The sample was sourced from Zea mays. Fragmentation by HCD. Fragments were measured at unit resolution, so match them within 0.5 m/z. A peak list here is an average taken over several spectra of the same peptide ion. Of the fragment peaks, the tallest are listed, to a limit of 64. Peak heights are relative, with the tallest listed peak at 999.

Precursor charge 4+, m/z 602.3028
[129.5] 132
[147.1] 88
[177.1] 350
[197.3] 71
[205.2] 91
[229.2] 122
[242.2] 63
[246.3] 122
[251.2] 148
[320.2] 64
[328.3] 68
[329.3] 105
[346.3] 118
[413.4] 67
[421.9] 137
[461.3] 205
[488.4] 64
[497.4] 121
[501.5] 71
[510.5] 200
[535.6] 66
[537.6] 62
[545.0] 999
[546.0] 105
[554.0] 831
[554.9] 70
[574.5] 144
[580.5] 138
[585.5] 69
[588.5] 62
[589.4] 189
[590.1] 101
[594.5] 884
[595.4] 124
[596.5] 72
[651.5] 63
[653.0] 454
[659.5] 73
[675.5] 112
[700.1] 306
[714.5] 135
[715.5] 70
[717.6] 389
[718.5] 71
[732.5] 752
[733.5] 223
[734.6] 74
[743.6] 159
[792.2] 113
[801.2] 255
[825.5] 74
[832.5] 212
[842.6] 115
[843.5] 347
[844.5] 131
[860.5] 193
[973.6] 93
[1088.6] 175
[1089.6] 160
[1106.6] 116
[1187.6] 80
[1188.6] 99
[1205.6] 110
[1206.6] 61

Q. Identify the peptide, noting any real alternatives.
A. LHEAHAGSSESVVEIQGTLDQAK
Chance of being right: 0.99

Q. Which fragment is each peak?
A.
545.0  b11-H2O²⁺
594.5  b12-H2O²⁺
554.0  b11²⁺
732.5  y7
653.0  b13²⁺ or y19³⁺
717.6  b14²⁺
843.5  y8-NH3
733.5  y7 iso1
461.3  y4
510.5  b10²⁺
860.5  y8
1088.6  b11-H2O
251.2  b2
574.5  y5
714.5  y7-H2O
844.5  y8-NH3 iso1
346.3  y3
1106.6  b11
842.6  y8-H2O
675.5  y6
1205.6  b12
329.3  y3-NH3
973.6  y9
147.1  y1
1187.6  b12-H2O
659.5  b6
328.3  y3-H2O
588.5  b5
1206.6  b12 iso1

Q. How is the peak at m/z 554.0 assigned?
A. At m/z 554.0: b11²⁺, corresponding to the first 11 residues (LHEAHAGSSES), charge 2+.

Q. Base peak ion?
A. m/z 545.0 is due to b11-H2O²⁺, that is, the first 11 residues (LHEAHAGSSES), charge 2+ after loss of water.

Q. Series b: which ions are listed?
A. b2, b5, b6, b10, b11, b12 and b14.